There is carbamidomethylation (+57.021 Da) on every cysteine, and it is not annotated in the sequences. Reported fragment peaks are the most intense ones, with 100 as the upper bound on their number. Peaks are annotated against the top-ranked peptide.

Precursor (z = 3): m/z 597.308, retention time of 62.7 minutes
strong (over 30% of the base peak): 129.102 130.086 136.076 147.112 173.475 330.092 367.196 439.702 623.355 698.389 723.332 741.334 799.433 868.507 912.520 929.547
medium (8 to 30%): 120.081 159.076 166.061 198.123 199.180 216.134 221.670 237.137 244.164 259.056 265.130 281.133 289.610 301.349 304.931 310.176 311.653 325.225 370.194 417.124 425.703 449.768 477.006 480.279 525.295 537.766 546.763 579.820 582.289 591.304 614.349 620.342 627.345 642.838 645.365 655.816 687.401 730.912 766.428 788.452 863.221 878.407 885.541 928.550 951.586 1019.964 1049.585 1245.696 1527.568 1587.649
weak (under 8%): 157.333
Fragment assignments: 147.11: y1 | 310.18: y2 | 367.20: y3 | 480.28: y4 | 627.35: y5 | 698.39: y6 | 799.43: y7 | 912.52: y8 | 1049.59: y9 | 525.30: y9(2+) | 1245.70: y11 | 623.36: y11(2+) | 687.40: y12(2+) | 730.91: y13(2+) | 766.43: y14(2+) | 259.06: b2 | 330.09: b3 | 417.12: b4 | 741.33: b7 | 878.41: b8 | 439.70: b8(2+) | 546.76: b10(2+) | 582.29: b11(2+) | 655.82: b12(2+) | 129.10: y1-18 | 130.09: y1-17 | 614.35: y11-18(2+) | 723.33: b7-18 | 537.77: b10-18(2+) | 591.30: precursor-18(3+) | 159.08: int. AS | 198.12: int. SK-18 | 216.13: int. SK | 325.23: int. KPV | 120.08: F immonium | 136.08: Y immonium
Leading candidate: [Formyl]-DDASKPVHLTAFLGYK
Probability: 90%
Not ruled out: none found
Modified residues: formylation on the N-terminus; Calculated monoisotopic mass: 1788.9046 Da; From protein: Large ribosomal subunit protein uL3 (Rpl3, P27659)

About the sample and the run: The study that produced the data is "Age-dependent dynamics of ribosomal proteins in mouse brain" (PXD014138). Organism of origin: Mus musculus. Sample conditions: strain: CD-1 IGS. Protease: trypsin. Tandem mass spectra were obtained on Orbitrap Fusion.